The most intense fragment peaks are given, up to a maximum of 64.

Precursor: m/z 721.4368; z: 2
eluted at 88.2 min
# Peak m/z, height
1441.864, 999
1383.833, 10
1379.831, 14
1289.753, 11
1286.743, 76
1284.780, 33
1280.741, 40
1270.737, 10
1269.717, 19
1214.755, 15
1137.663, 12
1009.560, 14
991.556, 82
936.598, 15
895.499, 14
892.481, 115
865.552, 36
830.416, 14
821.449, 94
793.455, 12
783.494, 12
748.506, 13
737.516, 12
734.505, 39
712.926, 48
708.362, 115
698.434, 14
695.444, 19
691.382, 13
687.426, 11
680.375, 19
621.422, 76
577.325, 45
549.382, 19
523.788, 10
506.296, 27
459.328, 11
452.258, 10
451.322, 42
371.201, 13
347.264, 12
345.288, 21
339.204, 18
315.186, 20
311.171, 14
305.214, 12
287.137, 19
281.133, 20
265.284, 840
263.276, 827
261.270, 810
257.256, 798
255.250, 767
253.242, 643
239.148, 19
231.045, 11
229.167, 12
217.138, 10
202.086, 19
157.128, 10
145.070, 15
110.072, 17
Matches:
1. [TMTpro]-SNAMLAVK[TMTpro]	90%
Mods: a TMTpro tag on the N-terminus and a TMTpro tag on K8
Molecular formula: C51[13C]14H114N12[15N]4O17S
Precursor error: -2.0 ppm
Explained intensity: 25%
Cleavages seen: 6 of 7
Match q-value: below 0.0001
Protein match: Kelch domain containing 4 (Klhdc4, G3GRV0)
Measured neutral mass: 1440.859 Da
Residues whose order the peaks leave open: S1-N2
Assignments: tag ion = 305.214; y1 = 451.322; b2 = 506.296; b3 = 577.325; y3 = 621.422; a4 = 680.375; b4 = 708.362; p-NH3(2+) = 712.926; y4 = 734.505; a5 = 793.455; b5 = 821.449; y5 = 865.552; b6 = 892.481; y6 = 936.598; b7 = 991.556; p = 1441.864

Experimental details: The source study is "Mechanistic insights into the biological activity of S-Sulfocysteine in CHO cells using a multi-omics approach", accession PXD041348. Biological source: Cricetulus griseus. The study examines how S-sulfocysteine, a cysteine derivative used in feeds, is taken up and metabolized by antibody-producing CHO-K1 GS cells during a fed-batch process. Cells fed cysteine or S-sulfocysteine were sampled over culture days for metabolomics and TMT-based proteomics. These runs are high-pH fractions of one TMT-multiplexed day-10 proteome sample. The sample: run type: fraction series; strain: CHO-K1 GS; material: cells; extract: tryptic peptides, high pH reversed-phase fraction; fraction: fraction 4. Digest: trypsin. MS/MS acquired on timsTOF Pro.